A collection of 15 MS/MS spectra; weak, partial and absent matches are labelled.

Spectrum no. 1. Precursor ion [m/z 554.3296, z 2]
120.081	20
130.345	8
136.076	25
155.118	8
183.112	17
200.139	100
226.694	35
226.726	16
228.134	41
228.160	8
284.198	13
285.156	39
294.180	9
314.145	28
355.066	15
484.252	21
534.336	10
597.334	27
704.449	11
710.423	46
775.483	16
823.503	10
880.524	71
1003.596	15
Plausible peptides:
1) NLGLLLGLHAS | secure
Precursor error: -0.1 ppm; Bonds covered: 6 of 10; Order taken from the database: N1-L2, G7-L8, H9-S11
Peak labels: a2 = 200.139 | b2 = 228.134 | int(LGL) = 284.198 | b3 = 285.156 | y3 = 314.145 | y5 = 484.252 | y6 = 597.334 | y7 = 710.423 | y8 = 823.503 | y9 = 880.524

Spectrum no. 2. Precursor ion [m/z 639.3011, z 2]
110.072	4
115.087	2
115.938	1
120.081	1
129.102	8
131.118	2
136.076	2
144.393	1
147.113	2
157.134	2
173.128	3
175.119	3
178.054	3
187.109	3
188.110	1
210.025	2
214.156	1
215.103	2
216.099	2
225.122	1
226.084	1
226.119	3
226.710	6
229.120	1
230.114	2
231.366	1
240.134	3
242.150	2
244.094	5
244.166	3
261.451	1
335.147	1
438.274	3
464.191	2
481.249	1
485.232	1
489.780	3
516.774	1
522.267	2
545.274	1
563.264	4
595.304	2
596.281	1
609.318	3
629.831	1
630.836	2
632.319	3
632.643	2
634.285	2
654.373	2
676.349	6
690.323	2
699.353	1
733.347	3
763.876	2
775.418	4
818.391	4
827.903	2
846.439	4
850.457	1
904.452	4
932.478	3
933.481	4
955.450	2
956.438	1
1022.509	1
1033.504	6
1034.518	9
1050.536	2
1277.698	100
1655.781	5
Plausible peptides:
1) NEEEVLVEC(cam)R isolated at M+1 | probable
Bonds covered: 8 of 9; Protein: Amyloid beta precursor protein binding family B member 2 (APBB2, Q92870); Residues: 644-653; Species: Homo sapiens; Order taken from the database: N1-E2
Peak labels: y1 = 175.119 | a2 = 216.099 | b2-H2O = 226.084 | b2 = 244.094 | y2 = 335.147 | y3 = 464.191 | y4 = 563.264 | y5 = 676.349 | y6 = 775.418 | y7 = 904.452 | y8 = 1033.504

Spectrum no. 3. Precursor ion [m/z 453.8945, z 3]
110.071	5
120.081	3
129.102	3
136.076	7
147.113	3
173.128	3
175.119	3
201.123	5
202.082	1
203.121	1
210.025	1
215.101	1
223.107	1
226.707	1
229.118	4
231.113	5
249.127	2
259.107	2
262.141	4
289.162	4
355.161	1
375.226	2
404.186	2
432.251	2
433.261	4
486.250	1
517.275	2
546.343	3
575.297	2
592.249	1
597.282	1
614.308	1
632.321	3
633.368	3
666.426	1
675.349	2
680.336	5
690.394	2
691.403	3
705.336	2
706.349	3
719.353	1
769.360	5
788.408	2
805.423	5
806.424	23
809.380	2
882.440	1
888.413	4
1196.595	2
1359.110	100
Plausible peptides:
1) YSNLIAQHEER | uncertain
Peak labels: immonium H = 110.071 | immonium Y = 136.076 | y1 = 175.119 | a2 = 223.107 | precursor²⁺ = 680.336 | y6 = 769.360 | y7 = 882.440 | y10 = 1196.595

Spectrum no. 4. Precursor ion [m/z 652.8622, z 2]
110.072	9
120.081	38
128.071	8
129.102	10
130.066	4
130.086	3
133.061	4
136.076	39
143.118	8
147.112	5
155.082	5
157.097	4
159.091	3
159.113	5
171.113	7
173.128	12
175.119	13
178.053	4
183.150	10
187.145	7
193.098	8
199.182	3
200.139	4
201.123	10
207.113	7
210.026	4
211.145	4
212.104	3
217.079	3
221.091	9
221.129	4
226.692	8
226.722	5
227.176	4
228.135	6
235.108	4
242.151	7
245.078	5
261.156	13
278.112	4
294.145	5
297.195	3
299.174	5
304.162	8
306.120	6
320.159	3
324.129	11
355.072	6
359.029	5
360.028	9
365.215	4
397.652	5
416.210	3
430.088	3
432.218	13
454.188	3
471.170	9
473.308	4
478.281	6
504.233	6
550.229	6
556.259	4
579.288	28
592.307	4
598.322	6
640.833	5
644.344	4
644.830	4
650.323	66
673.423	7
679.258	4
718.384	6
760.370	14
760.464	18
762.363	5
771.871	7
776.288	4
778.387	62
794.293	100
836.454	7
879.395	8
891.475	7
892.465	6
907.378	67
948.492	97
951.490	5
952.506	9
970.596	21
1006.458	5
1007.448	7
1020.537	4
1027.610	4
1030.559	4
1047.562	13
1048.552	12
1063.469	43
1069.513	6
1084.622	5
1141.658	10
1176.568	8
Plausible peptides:
1) YGGGPISSILVNK | probable
Precursor error: -2.9 ppm; Bonds covered: 9 of 12; Protein: Monocarboxylate transporter 1 (SLC16A1, P53985); Residues: 70-82; Species: Homo sapiens; Order taken from the database: P5-I6, S8-I9, L10-V11
Peak labels: y1-H2O = 129.102 | y1-NH3 = 130.086 | immonium Y = 136.076 | y1 = 147.112 | a2 = 193.098 | b2 = 221.091 | y2 = 261.156 | b3 = 278.112 | y4 = 473.308 | precursor-NH3²⁺ = 644.344 | y6 = 673.423 | y7 = 760.464 | y9 = 970.596 | y10 = 1027.610 | y11 = 1084.622 | y12 = 1141.658

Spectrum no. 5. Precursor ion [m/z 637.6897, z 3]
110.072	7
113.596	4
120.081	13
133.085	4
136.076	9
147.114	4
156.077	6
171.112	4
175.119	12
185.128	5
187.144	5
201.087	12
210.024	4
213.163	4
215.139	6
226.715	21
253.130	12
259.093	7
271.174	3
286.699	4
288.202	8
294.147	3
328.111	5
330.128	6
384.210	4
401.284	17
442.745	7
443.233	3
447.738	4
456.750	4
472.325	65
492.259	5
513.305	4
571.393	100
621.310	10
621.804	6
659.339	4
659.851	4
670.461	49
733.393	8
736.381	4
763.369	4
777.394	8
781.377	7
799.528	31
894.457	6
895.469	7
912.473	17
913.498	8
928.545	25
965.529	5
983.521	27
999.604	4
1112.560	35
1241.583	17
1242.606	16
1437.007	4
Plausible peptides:
1) LTATHSSTLAEEVVALLR | secure
Precursor error: -0.0 ppm; Bonds covered: 10 of 17; Protein: E3 ubiquitin-protein ligase HERC2 (HERC2, O95714); Residues: 2134-2151; Species: Homo sapiens; Order taken from the database: L1-T2, A3-L9
Peak labels: immonium H = 110.072 | int(VA) = 171.112 | y1 = 175.119 | int(LA) = 185.128 | a2 = 187.144 | int(AE) = 201.087 | b2 = 215.139 | int(EE) = 259.093 | y2-NH3 = 271.174 | y2 = 288.202 | int(AEE) = 330.128 | y3 = 401.284 | b9-H2O²⁺ = 447.738 | b9²⁺ = 456.750 | y4 = 472.325 | b10²⁺ = 492.259 | y5 = 571.393 | b12²⁺ = 621.310 | y6 = 670.461 | b8-H2O = 781.377 | b9-H2O = 894.457 | b9 = 912.473 | y8 = 928.545 | b10 = 983.521 | b11 = 1112.560 | b12 = 1241.583

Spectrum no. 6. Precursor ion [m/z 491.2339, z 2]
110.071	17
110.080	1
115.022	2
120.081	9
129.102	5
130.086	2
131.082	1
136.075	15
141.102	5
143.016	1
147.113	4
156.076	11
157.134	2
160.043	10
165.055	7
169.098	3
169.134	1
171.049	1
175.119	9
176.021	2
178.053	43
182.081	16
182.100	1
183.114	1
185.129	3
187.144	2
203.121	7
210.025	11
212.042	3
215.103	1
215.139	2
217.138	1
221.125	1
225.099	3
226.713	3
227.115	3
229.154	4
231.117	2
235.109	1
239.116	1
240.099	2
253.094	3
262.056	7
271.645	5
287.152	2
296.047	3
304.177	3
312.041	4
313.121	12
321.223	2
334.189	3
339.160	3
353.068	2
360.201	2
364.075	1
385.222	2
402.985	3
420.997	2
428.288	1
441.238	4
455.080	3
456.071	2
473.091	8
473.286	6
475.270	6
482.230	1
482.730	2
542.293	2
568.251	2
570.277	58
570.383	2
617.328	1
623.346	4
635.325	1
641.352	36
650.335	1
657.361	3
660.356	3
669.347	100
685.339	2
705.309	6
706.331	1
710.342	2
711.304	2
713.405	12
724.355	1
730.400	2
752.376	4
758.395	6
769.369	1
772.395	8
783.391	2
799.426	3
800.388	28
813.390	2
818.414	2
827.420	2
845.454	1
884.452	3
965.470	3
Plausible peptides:
1) FRHEVMY | probable
Precursor error: -0.6 ppm; Bonds covered: 5 of 6; Protein: Ubiquitin carboxyl-terminal hydrolase 20 (USP20, Q9Y2K6); Residues: 589-595; Species: Homo sapiens; Order taken from the database: F1-R2
Peak labels: immonium H = 110.071 | immonium F = 120.081 | immonium Y = 136.075 | y1 = 182.081 | int(VM-CO) = 203.121 | int(VM) = 231.117 | b2-NH3 = 287.152 | b2 = 304.177 | y2 = 313.121 | b3 = 441.238 | precursor-H2O²⁺ = 482.230 | precursor-H2O²⁺ 13C = 482.730 | b4 = 570.277 | a5 = 641.352 | b5 = 669.347 | a6 = 772.395 | b6 = 800.388

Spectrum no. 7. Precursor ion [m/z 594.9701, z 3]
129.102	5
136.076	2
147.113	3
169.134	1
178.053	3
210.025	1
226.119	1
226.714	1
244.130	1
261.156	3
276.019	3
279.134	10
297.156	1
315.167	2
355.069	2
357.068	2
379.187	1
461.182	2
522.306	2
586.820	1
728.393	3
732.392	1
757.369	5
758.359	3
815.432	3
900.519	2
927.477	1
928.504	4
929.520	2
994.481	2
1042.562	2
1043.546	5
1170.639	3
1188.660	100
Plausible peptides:
1) LHSAIYQNVPAKPGAC(cam)G | probable
Precursor error: +0.1 ppm; Bonds covered: 4 of 16; Protein: Ubiquitin carboxyl-terminal hydrolase 20 (USP20, Q9Y2K6); Residues: 488-504; Species: Homo sapiens; Order taken from the database: L1-I5, Y6-N8, P10-K12, P13-G17
Peak labels: immonium Y = 136.076 | y8²⁺ = 379.187 | y5 = 461.182 | b5 = 522.306 | y8 = 757.369 | y15-NH3²⁺ = 758.359 | b8 = 927.477

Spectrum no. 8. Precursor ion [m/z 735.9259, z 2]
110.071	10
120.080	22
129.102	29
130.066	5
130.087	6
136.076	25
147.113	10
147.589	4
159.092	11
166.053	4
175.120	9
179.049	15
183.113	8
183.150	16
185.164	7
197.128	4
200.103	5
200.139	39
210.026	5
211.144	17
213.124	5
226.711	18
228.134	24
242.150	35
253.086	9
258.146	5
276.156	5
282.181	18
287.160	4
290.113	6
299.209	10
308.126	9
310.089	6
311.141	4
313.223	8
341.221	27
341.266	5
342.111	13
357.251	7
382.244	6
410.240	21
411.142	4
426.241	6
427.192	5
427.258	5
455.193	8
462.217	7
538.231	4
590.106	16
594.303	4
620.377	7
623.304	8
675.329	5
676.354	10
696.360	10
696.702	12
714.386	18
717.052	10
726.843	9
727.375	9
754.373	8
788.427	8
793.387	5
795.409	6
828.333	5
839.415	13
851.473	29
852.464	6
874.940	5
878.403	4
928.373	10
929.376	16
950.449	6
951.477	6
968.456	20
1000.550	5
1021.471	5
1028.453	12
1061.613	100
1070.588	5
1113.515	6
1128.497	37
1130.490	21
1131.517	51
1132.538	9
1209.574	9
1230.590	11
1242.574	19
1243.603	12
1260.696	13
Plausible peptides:
1) PLAQPLPNPSAPLR | uncertain
Peak labels: y1 = 175.120 | a2 = 183.150 | b2 = 211.144 | b3 = 282.181 | a4 = 382.244 | b4 = 410.240 | y8²⁺ = 426.241 | b6 = 620.377 | y8 = 851.473 | y10 = 1061.613 | y12 = 1260.696

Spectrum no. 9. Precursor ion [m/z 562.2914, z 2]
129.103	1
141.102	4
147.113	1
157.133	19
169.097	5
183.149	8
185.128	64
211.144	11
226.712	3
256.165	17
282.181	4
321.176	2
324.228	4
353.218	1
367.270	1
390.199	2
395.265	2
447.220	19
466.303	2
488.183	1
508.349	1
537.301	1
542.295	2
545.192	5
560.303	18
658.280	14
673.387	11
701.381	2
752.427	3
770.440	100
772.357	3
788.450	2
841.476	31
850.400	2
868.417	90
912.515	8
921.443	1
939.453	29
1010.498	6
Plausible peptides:
1) LAAPLLGS(ph)SSK | probable
2) LAAPLLGSSS(ph)K | outside chance
Precursor error: -0.3 ppm; Bonds covered: 8 of 10; Protein: Ubiquitin carboxyl-terminal hydrolase 20 (USP20, Q9Y2K6); Residues: 96-106; Species: Homo sapiens; Order taken from the database: G7-S8
Peak labels under the best match: y1-H2O = 129.103 | int(AP-CO) = 141.102 | y1 = 147.113 | a2 = 157.133 | int(AP) = 169.097 | int(PL-CO) = 183.149 | b2 = 185.128 | int(PL) = 211.144 | b3 = 256.165 | int(APL) = 282.181 | y3 = 321.176 | int(PLL) = 324.228 | b4 = 353.218 | y4-H3PO4 = 390.199 | int(APLL) = 395.265 | y5-H3PO4 = 447.220 | b5 = 466.303 | y5 = 545.192 | y6-H3PO4 = 560.303 | y6 = 658.280 | y7-H3PO4 = 673.387 | y8-H3PO4 = 770.440 | y9-H3PO4 = 841.476 | y8-H2O = 850.400 | y8 = 868.417 | y10-H3PO4 = 912.515 | y9-H2O = 921.443 | y9 = 939.453 | y10 = 1010.498

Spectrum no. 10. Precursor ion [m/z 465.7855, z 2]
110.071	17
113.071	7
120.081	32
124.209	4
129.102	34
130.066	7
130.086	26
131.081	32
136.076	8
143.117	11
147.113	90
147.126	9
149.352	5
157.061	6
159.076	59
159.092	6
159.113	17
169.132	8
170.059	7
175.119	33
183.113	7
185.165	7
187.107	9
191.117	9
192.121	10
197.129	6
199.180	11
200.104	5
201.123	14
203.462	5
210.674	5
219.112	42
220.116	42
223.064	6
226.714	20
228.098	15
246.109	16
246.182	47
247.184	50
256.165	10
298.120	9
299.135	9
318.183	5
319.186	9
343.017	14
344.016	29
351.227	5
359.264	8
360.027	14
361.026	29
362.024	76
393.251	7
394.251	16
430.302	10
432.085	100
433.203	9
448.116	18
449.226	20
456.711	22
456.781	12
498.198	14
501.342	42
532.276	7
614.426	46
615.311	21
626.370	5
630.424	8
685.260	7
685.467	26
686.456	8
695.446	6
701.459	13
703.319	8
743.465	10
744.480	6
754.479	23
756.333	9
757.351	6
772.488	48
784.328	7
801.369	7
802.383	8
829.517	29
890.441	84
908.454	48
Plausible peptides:
1) TGSALAALVK | secure
Precursor error: +2.0 ppm; Bonds covered: 9 of 9; Protein: E3 ubiquitin-protein ligase HERC2 (HERC2, O95714); Residues: 3809-3818; Species: Homo sapiens; Order taken from the database: none
Peak labels: y1-H2O = 129.102 | y1-NH3 = 130.086 | a2 = 131.081 | y1 = 147.113 | b2 = 159.076 | b3-H2O = 228.098 | b3 = 246.109 | y2 = 246.182 | int(ALA) = 256.165 | b4-H2O = 299.135 | y3 = 359.264 | y4 = 430.302 | precursor-H2O²⁺ = 456.781 | y5 = 501.342 | y6 = 614.426 | y7 = 685.467 | y8-H2O = 754.479 | y8 = 772.488 | y9 = 829.517

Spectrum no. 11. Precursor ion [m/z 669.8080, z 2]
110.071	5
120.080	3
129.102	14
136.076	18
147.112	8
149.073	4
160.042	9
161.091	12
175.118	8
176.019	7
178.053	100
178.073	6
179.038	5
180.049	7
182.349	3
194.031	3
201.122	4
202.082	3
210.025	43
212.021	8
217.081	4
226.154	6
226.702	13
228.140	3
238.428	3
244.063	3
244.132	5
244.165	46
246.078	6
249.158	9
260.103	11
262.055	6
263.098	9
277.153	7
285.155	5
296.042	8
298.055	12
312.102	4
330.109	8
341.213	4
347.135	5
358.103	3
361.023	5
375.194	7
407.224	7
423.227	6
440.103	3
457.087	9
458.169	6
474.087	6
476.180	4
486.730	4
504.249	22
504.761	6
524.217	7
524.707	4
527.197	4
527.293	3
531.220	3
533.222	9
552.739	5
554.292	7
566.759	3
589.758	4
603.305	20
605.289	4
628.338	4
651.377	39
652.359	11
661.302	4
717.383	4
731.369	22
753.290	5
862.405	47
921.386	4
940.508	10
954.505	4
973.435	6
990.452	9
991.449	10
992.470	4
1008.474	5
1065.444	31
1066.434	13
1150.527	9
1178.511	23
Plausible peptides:
1) SNMGHPEPASGLAA | outside chance
Peak labels: immonium H = 110.071 | y2 = 161.091 | b2 = 202.082 | b11-H2O²⁺ = 524.217 | b11-NH3²⁺ = 524.707 | b5 = 527.197 | b11²⁺ = 533.222 | b12²⁺ = 589.758 | precursor-NH3²⁺ = 661.302 | b7 = 753.290 | b9 = 921.386 | b11 = 1065.444 | a12 = 1150.527 | b12 = 1178.511

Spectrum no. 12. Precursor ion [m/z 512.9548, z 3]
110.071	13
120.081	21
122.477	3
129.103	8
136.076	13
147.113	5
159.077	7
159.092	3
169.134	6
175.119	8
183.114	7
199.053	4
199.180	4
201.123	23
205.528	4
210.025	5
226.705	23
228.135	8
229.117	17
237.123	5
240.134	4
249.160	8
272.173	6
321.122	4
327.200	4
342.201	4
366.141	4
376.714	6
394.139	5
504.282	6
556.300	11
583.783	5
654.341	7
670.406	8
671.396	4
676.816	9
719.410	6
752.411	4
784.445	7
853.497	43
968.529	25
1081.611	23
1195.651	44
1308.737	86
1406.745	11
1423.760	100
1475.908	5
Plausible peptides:
1) IDLNLDISPQRPR | secure
Precursor error: +0.4 ppm; Bonds covered: 9 of 12; Protein: Dual specificity mitogen-activated protein kinase kinase 7 (MAP2K7, O14733); Residues: 28-40; Species: Homo sapiens; Order taken from the database: I7-S8, P9-R11
Peak labels: y1 = 175.119 | a2 = 201.123 | int(LN) = 228.135 | b2 = 229.117 | y2 = 272.173 | y5²⁺ = 327.200 | b3 = 342.201 | y7 = 853.497 | y8 = 968.529 | y9 = 1081.611 | y10 = 1195.651 | y11 = 1308.737 | y12-NH3 = 1406.745 | y12 = 1423.760

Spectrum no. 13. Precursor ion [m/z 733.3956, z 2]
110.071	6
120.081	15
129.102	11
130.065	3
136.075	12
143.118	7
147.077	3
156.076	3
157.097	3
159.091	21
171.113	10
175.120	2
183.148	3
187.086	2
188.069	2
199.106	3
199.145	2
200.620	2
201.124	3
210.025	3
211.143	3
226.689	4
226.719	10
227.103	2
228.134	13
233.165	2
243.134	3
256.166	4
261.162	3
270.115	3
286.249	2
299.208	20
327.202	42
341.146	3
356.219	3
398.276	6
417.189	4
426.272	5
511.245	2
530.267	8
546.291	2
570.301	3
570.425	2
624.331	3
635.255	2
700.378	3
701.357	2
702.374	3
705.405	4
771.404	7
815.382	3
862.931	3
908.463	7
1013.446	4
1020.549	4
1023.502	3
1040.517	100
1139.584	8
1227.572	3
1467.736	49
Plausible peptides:
1) AVGVVPQDAVLFHN | secure
Precursor error: +2.8 ppm; Bonds covered: 6 of 13; Protein: Iron-sulfur clusters transporter ABCB7, mitochondrial (ABCB7, O75027); Residues: 547-560; Species: Homo sapiens; Order taken from the database: A1-V2, P6-D8, A9-L11, F12-N14
Peak labels: immonium H = 110.071 | immonium F = 120.081 | int(VG-CO) = 129.102 | a2 = 143.118 | int(VG) = 157.097 | b2 = 171.113 | int(VV) = 199.145 | b3 = 228.134 | int(LF-CO) = 233.165 | int(VGV) = 256.166 | int(LF) = 261.162 | a4 = 299.208 | b4 = 327.202 | int(PQD) = 341.146 | a5 = 398.276 | y3 = 417.189 | b5 = 426.272 | y10²⁺ = 570.301 | int(PQDAVL) = 624.331 | y6 = 700.378 | y9 = 1040.517 | y10 = 1139.584

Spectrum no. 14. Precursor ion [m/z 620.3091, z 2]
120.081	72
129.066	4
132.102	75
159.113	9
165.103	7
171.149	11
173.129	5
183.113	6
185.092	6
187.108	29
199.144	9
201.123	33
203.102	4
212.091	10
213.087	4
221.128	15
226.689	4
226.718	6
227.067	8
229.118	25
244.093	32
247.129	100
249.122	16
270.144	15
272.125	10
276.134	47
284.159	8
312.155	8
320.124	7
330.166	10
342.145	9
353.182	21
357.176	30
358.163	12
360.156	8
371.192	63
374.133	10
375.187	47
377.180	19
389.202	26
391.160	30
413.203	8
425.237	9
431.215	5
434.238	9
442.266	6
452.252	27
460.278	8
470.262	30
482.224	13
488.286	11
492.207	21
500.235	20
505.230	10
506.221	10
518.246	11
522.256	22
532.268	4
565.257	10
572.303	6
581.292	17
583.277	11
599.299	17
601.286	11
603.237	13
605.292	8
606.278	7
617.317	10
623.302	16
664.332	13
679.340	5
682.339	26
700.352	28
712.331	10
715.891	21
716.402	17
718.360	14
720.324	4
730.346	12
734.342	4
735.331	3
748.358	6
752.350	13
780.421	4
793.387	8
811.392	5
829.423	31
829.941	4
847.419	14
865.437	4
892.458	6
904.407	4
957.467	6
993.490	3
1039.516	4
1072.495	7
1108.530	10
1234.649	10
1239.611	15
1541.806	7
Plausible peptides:
1) VSTTVETFQDL | secure
Precursor error: +0.5 ppm; Bonds covered: 8 of 10; Protein: Ubiquitin carboxyl-terminal hydrolase 20 (USP20, Q9Y2K6); Residues: 465-475; Species: Homo sapiens; Order taken from the database: V1-S2
Peak labels: immonium F = 120.081 | y1 = 132.102 | a2 = 159.113 | int(TV-CO) = 173.129 | int(TV-H2O) = 183.113 | int(TT-H2O) = 185.092 | b2 = 187.108 | int(TV) = 201.123 | int(TT) = 203.102 | int(TF-CO) = 221.128 | y2-H2O = 229.118 | int(QD) = 244.093 | y2 = 247.129 | int(TF) = 249.122 | b3-H2O = 270.144 | int(FQ) = 276.134 | int(TVE-H2O) = 312.155 | int(TVE) = 330.166 | y3-H2O = 357.176 | y3-NH3 = 358.163 | b4-H2O = 371.192 | y3 = 375.187 | int(TFQ) = 377.180 | b4 = 389.202 | int(FQD) = 391.160 | int(TTVE) = 431.215 | b5-H2O = 470.262 | int(TFQD) = 492.207 | y4-NH3 = 505.230 | int(ETFQ) = 506.221 | y4 = 522.256 | b6-H2O = 599.299 | y5-H2O = 605.292 | y5-NH3 = 606.278 | b6 = 617.317 | y5 = 623.302 | b7-H2O = 700.352 | b7 = 718.360 | y6-H2O = 734.342 | y6-NH3 = 735.331 | y6 = 752.350 | b8-H2O = 847.419 | b8 = 865.437 | b9 = 993.490 | b10 = 1108.530 | precursor = 1239.611

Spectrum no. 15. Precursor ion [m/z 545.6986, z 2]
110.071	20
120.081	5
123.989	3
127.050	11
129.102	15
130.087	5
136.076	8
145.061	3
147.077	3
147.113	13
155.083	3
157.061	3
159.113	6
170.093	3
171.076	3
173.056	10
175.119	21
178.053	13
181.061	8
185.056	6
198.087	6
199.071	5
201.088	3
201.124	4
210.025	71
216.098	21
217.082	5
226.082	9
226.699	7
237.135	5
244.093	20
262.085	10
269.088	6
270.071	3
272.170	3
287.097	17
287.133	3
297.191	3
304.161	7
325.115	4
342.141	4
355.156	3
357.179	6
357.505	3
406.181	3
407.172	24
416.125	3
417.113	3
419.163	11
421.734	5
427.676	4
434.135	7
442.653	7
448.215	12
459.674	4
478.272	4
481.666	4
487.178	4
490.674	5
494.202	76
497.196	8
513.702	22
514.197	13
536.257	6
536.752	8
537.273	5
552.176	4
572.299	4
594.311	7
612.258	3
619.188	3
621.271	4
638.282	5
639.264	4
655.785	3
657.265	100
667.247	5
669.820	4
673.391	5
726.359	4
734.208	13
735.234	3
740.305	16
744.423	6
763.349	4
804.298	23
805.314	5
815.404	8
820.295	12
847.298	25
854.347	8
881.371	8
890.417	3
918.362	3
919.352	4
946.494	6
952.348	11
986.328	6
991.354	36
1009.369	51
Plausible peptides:
1) GDNM(ox)YSCER | secure
Precursor error: -2.7 ppm; Bonds covered: 7 of 8; Protein: Ubiquitin carboxyl-terminal hydrolase 20 (USP20, Q9Y2K6); Residues: 554-562; Species: Homo sapiens; Order taken from the database: G1-D2
Peak labels: immonium Y = 136.076 | a2 = 145.061 | b2 = 173.056 | y1 = 175.119 | b3-H2O = 269.088 | b3-NH3 = 270.071 | b3 = 287.097 | y2-NH3 = 287.133 | y2 = 304.161 | y3 = 407.172 | b4-H2O = 416.125 | b4-NH3 = 417.113 | y7-CH4SO²⁺ = 427.676 | b4 = 434.135 | y7²⁺ = 459.674 | y4 = 494.202 | precursor-CH4SO²⁺ = 513.702 | y5-H2O = 639.264 | y5 = 657.265 | y6-CH4SO = 740.305 | y6 = 804.298 | y7-CH4SO = 854.347

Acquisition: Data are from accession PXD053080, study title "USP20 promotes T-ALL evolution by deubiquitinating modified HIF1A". The sample analysed here came from Homo sapiens. The proteins were cleaved with trypsin. These spectra were measured on Orbitrap Exploris 480. Fragments with a clear isotope pattern were recalculated as singly charged ions.